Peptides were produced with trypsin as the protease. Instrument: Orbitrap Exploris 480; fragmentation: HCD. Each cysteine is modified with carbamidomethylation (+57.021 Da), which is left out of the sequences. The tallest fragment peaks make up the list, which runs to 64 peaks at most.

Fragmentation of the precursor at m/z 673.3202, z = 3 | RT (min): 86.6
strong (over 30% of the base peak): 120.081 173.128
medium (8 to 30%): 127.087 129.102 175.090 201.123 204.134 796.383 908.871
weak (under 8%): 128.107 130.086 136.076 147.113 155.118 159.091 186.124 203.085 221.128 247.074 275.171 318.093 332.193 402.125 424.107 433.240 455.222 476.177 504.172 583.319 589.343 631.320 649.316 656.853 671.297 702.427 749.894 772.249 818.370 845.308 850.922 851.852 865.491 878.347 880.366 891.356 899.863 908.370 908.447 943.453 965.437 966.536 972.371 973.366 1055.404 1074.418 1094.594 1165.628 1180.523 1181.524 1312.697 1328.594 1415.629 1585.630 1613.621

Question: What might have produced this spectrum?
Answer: AMDSDWFAQTYLGRQTK
Reliability: almost certain, 99%
Could also be: n/a

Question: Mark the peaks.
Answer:
ion	m/z
imm(F)	120.081
y1-H2O+	129.102
y1-NH3+	130.086
imm(Y)	136.076
y1+	147.113
imm(W)	159.091
a2+	175.090
b2+	203.085
DSD internal	318.093
DSDW internal	504.172
y10++	583.319
y5+	589.343
y11++	656.853
y6+	702.427
y12++	749.894
y14++	850.922
y7+	865.491
y16-NH3++	965.437
y8+	966.536
y9+	1094.594
y10+	1165.628
y11+	1312.697

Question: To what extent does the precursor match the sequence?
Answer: The computed m/z is 673.3194; the error is therefore +1.2 ppm.